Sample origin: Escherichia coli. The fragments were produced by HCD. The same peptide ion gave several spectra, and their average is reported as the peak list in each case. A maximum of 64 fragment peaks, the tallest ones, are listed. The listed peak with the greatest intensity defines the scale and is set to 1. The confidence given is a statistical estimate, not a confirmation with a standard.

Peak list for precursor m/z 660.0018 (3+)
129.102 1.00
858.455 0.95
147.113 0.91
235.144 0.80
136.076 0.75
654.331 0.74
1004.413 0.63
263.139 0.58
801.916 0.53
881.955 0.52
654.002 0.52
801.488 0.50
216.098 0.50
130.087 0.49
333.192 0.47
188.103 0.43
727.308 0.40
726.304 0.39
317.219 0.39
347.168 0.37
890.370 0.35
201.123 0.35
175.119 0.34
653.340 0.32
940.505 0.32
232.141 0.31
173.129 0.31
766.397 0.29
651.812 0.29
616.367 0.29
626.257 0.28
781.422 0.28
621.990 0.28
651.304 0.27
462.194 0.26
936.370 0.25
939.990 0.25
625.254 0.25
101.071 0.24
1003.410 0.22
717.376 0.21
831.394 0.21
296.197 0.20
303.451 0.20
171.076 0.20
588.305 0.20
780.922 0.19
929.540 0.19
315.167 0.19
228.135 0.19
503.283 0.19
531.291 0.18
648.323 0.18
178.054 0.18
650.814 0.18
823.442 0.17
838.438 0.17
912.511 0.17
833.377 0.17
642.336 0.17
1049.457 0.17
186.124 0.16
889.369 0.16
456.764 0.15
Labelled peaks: 147.113 = y1 +K; 317.219 = y3 +AV; 503.283 = y5 +AD; 616.367 = y6 +I; 801.488 = y8 +GK; 929.540 = y9 +Q; 780.922 = y15^2+; 838.438 = y16^2+ +D; 881.955 = y17^2+ +S; 588.305 = y17^3+; 621.990 = y18^3+ +T; 216.098 = b2 +NT; 936.370 = b9; 1049.457 = b10 +L; 831.394 = b16^2+; 129.102 = y1-H2O; 130.087 = y1-NH3; 912.511 = y9-NH3; 456.764 = y9-NH3^2+; 188.103 = a2; 654.002 = precursor-H2O^3+; 654.331 = precursor-NH3^3+; 101.071 = Imm-Q; 781.422 = y15^2+ M+1
Best candidate: NTSDKDMSGLQGKIADAVK
Reliability: 99%
Intensity explained: 41%
Protein: TraT complement resistance protein (traT, P13979)
Protein's organism: Escherichia coli